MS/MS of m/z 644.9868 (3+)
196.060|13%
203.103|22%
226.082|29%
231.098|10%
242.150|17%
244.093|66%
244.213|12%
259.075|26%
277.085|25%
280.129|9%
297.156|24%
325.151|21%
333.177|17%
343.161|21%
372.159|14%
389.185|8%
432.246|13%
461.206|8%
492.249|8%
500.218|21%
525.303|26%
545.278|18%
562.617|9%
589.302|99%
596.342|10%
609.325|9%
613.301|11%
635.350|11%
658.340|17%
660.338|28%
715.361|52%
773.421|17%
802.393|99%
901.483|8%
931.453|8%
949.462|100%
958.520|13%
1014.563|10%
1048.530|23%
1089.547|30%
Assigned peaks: y5 635.35, y9 1089.55, y9++ 545.28, y10++ +K 609.33, b2 +TE 231.10, a2 203.10
Candidates:
- TEQDEIKPGYHFIAER [90%]
Calculated monoisotopic mass: 1931.9377 Da
Mass error: +0.4 ppm
Bond coverage: 4 of 15
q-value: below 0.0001
Probably mixed in: EM[Oxidation]IQLAPPTM[Oxidation]K/2 at m/z 645.83, with b2 277.09, y4 492.25, y5 589.30, y6 660.34, y7 773.42, y8 901.48, y9 1014.56

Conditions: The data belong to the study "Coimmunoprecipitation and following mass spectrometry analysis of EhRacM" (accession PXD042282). The sample analysed here came from Entamoeba histolytica HM-1:IMSS. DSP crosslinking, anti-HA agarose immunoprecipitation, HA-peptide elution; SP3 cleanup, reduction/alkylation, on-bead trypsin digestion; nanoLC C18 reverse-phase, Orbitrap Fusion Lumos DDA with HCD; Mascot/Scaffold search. The sample: strain: HM-1:IMSS; material: trophozoites; genotype: HA-EhRacM overexpression; treatment: DSP crosslinking; medium: BIS medium; extract: anti-HA co-immunoprecipitation eluate. Protease: trypsin. Tandem mass spectra were obtained on Orbitrap Fusion Lumos.